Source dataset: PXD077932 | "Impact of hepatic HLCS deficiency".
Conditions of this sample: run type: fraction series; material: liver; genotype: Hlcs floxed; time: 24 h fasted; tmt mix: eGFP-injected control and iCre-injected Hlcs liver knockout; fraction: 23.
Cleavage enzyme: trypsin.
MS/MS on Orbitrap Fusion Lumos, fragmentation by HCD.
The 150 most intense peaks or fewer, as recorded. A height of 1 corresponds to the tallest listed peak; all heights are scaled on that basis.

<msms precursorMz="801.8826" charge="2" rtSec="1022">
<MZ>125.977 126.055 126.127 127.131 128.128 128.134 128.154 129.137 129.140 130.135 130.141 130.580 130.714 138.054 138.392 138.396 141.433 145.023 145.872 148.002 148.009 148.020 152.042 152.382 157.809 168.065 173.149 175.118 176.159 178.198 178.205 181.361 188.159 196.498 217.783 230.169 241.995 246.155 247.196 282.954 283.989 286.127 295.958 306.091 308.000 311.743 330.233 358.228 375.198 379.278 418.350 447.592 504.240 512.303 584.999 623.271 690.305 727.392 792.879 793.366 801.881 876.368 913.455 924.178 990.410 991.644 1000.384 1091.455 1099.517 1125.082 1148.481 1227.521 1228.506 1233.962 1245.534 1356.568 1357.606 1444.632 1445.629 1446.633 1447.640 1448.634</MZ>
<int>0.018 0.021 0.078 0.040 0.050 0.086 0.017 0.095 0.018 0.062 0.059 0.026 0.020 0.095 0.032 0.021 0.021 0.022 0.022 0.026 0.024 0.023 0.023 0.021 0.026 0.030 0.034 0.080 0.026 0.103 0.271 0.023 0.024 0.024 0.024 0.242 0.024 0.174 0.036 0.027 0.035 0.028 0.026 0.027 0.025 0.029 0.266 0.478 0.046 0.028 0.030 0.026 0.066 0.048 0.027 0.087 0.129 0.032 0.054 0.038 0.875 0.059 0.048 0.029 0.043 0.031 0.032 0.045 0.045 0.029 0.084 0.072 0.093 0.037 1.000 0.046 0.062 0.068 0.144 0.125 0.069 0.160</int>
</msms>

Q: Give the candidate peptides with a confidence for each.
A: [TMT6plex]-QPGTNGEGEEEAR
Confidence: confident
Other contenders: n/a

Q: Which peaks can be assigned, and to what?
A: 126.127 reporter, 127.131 reporter, 128.128 reporter, 128.134 reporter, 129.137 reporter, 129.140 reporter, 130.135 reporter, 130.141 reporter, 175.118 y1, 230.169 whole tag, 246.155 y2, 330.233 a1, 358.228 b1, 375.198 y3, 504.240 y4, 512.303 b3, 623.271 y12++, 690.305 y6, 727.392 b5, 792.879 parent-H2O++, 793.366 parent-NH3++, 801.881 parent++, 876.368 y8, 913.455 b7, 990.410 y9, 1091.455 y10, 1099.517 b9, 1148.481 y11, 1227.521 y12-H2O, 1228.506 y12-NH3, 1245.534 y12, 1357.606 b11

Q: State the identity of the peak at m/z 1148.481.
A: The ion observed at m/z 1148.481 is y11. It represents the last 11 residues (GTNGEGEEEAR), charge 1+.

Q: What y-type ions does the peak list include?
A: y1, y2, y3, y4, y6, y8, y9, y10, y11 and y12.

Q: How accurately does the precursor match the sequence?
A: Calculation gives m/z 801.8815, hence an error of +1.4 ppm.

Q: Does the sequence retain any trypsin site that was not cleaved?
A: No missed cleavages.